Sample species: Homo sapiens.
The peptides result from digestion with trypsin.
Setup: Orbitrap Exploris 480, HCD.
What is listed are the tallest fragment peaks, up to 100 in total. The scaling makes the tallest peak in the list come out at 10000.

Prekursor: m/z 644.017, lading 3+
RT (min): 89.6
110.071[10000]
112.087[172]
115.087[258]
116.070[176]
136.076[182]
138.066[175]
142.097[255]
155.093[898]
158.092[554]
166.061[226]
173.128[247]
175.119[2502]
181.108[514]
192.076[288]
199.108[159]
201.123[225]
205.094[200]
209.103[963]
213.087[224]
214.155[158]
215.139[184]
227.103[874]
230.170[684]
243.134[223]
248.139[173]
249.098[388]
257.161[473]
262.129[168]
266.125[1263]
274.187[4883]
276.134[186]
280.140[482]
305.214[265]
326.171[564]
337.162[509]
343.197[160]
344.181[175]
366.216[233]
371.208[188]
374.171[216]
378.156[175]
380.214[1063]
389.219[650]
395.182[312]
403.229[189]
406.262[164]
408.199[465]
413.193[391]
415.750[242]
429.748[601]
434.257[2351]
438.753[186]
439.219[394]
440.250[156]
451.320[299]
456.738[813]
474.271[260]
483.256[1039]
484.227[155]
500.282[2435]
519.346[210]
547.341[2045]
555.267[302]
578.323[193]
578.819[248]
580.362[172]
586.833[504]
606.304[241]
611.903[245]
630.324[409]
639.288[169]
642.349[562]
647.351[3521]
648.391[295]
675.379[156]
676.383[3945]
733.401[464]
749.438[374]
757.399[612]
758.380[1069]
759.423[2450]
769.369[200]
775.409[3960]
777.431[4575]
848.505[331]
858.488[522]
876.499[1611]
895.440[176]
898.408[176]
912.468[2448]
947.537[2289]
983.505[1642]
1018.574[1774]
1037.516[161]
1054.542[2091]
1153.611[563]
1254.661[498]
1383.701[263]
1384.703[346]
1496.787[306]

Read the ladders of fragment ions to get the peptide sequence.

The neutral mass of the precursor (m/z 644.017, 3+) is 1929.029 Da.

Beginning at water plus a proton (19.018), read the y ions from the C-terminus:
y1 175.119: +156.101 = R
y2 274.187: +99.068 = V
y3 403.229: +129.042 = E
y4 500.282: +97.053 = P
y5 647.351: +147.069 = F
y6 775.409: +128.058 = Q
y7 912.468: +137.059 = H
y8 983.505: +71.037 = A
y9 1054.542: +71.037 = A
y10 1153.611: +99.069 = V
y11 1254.661: +101.050 = T
y12 1383.701: +129.040 = E
y13 1496.787: +113.086 = L/I
Step from the last y ion to MH+: 433.25 = E with the terminal +304.21

b-ion series, N-terminus onward, starting at 1.007 (a proton):
b1 434.257: +433.250 = E with the terminal +304.21
b2 547.341: +113.084 = L/I
b3 676.383: +129.042 = E
b4 777.431: +101.048 = T
b5 876.499: +99.068 = V
b6 947.537: +71.038 = A
b7 1018.574: +71.037 = A

[TMTpro]-ELETVAAHQFPEVR, calculated mass 1929.028 Da, is the peptide that was matched. Note that the steps do not separate L from I.

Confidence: 0.99
Peak annotations: [(110.071, "H immonium"), (274.187, "y2"), (777.431, "b4"), (775.409, "y6"), (676.383, "b3"), (647.351, "y5"), (175.119, "y1"), (759.423, "b4-H2O"), (912.468, "y7"), (500.282, "y4"), (434.257, "b1"), (947.537, "b6"), (1054.542, "y9"), (547.341, "b2"), (1018.574, "b7"), (983.505, "y8"), (876.499, "b5"), (266.125, "internal HQ"), (758.380, "y6-NH3"), (483.256, "y4-NH3"), (209.103, "internal AH"), (227.103, "internal PE"), (456.738, "y7²⁺"), (757.399, "y6-H2O"), (326.171, "internal PEV"), (1153.611, "y10"), (642.349, "b9²⁺"), (158.092, "y1-NH3"), (858.488, "b5-H2O"), (181.108, "internal AH-CO"), (337.162, "internal AHQ"), (1254.661, "y11"), (280.140, "internal AAH"), (257.161, "y2-NH3"), (408.199, "internal AAHQ"), (630.324, "y5-NH3"), (413.193, "internal HQF"), (749.438, "a4"), (1384.703, "y12+i"), (848.505, "a5"), (1496.787, "y13"), (648.391, "a3"), (305.214, "tag ion"), (1383.701, "y12"), (578.819, "b8²⁺+i"), (173.128, "internal TV-CO"), (201.123, "internal TV"), (243.134, "internal LE"), (374.171, "internal FPE"), (519.346, "a2"), (578.323, "b8²⁺"), (403.229, "y3"), (276.134, "internal QF"), (215.139, "internal LE-CO"), (895.440, "y7-NH3"), (344.181, "internal LET"), (248.139, "internal QF-CO"), (112.087, "R-NH3 immonium"), (406.262, "a1"), (1037.516, "y9-NH3"), (343.197, "internal TVAA"), (199.108, "internal PE-CO"), (484.227, "internal AHQF")]